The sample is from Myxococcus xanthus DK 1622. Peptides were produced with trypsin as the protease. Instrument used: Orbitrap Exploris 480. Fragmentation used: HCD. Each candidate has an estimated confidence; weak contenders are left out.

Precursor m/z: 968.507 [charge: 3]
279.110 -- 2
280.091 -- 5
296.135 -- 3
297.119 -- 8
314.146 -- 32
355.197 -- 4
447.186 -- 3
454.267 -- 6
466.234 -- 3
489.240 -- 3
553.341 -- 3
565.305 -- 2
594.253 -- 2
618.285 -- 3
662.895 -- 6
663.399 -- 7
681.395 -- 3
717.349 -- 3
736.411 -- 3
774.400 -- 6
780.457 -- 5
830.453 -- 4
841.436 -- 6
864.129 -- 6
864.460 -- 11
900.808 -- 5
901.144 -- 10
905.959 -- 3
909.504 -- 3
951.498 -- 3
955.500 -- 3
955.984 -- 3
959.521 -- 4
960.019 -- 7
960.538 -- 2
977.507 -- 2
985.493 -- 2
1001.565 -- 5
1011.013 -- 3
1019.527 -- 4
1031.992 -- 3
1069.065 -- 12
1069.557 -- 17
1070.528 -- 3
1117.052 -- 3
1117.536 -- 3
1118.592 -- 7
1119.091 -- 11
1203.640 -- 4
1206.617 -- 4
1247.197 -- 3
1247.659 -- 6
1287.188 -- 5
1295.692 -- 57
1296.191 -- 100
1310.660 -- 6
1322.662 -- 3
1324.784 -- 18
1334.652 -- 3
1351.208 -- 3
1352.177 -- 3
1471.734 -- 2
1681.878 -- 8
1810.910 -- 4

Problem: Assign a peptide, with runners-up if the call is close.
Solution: NAQPSGLVVQVEPLHQTQFIVENAER (prob. 0.99)

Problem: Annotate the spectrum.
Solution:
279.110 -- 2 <n/a>
280.091 -- 5 <n/a>
296.135 -- 3 <b3-H2O>
297.119 -- 8 <b3-NH3>
314.146 -- 32 <b3>
355.197 -- 4 <int(PSGL)>
447.186 -- 3 <n/a>
454.267 -- 6 <int(PSGLV)>
466.234 -- 3 <n/a>
489.240 -- 3 <y4>
553.341 -- 3 <n/a>
565.305 -- 2 <n/a>
594.253 -- 2 <n/a>
618.285 -- 3 <y5>
662.895 -- 6 <n/a>
663.399 -- 7 <n/a>
681.395 -- 3 <n/a>
717.349 -- 3 <y6>
736.411 -- 3 <n/a>
774.400 -- 6 <n/a>
780.457 -- 5 <n/a>
830.453 -- 4 <y7>
841.436 -- 6 <y14^2>
864.129 -- 6 <y23^3>
864.460 -- 11 <y23^3 13C>
900.808 -- 5 <n/a>
901.144 -- 10 <n/a>
905.959 -- 3 <y15^2>
909.504 -- 3 <n/a>
951.498 -- 3 <n/a>
955.500 -- 3 <y16^2>
955.984 -- 3 <n/a>
959.521 -- 4 <n/a>
960.019 -- 7 <n/a>
960.538 -- 2 <n/a>
977.507 -- 2 <y8>
985.493 -- 2 <n/a>
1001.565 -- 5 <n/a>
1011.013 -- 3 <y17-NH3^2>
1019.527 -- 4 <y17^2>
1031.992 -- 3 <n/a>
1069.065 -- 12 <y18^2>
1069.557 -- 17 <n/a>
1070.528 -- 3 <n/a>
1117.052 -- 3 <n/a>
1117.536 -- 3 <n/a>
1118.592 -- 7 <y19^2>
1119.091 -- 11 <y19^2 13C>
1203.640 -- 4 <y21^2>
1206.617 -- 4 <y10>
1247.197 -- 3 <n/a>
1247.659 -- 6 <n/a>
1287.188 -- 5 <y23-NH3^2>
1295.692 -- 57 <y23^2>
1296.191 -- 100 <y23^2 13C>
1310.660 -- 6 <n/a>
1322.662 -- 3 <n/a>
1324.784 -- 18 <n/a>
1334.652 -- 3 <y11>
1351.208 -- 3 <y24-NH3^2>
1352.177 -- 3 <n/a>
1471.734 -- 2 <y12>
1681.878 -- 8 <y14>
1810.910 -- 4 <y15>